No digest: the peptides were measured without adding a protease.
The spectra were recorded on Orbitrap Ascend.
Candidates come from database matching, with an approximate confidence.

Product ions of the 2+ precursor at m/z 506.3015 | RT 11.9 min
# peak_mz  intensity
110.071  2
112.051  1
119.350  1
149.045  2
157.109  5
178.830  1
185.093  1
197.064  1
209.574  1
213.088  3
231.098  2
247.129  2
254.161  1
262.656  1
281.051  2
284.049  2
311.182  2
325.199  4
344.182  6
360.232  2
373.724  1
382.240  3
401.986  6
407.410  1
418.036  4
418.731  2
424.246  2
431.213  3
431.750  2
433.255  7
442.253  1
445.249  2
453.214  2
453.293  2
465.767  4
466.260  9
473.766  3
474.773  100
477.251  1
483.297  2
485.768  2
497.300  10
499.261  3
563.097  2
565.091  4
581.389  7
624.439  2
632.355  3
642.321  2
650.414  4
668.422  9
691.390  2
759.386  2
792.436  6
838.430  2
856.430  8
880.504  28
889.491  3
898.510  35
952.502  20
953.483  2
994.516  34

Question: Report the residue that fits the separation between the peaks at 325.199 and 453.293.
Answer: The residue mass of lysine (K) is 128.095, which matches the gap of 128.094.

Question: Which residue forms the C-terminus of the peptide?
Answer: L/I (leucine or isoleucine).

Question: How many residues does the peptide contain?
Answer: It has 9 residues.

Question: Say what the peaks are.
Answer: 247.129 y2, 325.199 b3, 344.182 y3, 431.213 y4, 431.750 b8-H2O^2, 453.293 b4, 497.300 precursor-H2O^2, 581.389 b5, 650.414 b6-H2O, 668.422 b6, 880.504 b8

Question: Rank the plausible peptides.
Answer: APRKKSPDL
Match probability: 0.99

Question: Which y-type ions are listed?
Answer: y2, y3 and y4.

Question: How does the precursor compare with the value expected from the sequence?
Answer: Against the calculated m/z of 506.3009, the error is +1.2 ppm.

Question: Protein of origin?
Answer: HAUS augmin-like complex subunit 8 (HAUS8, Q9BT25), residues 134 to 142.

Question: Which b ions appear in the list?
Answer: b3, b4, b5, b6 and b8.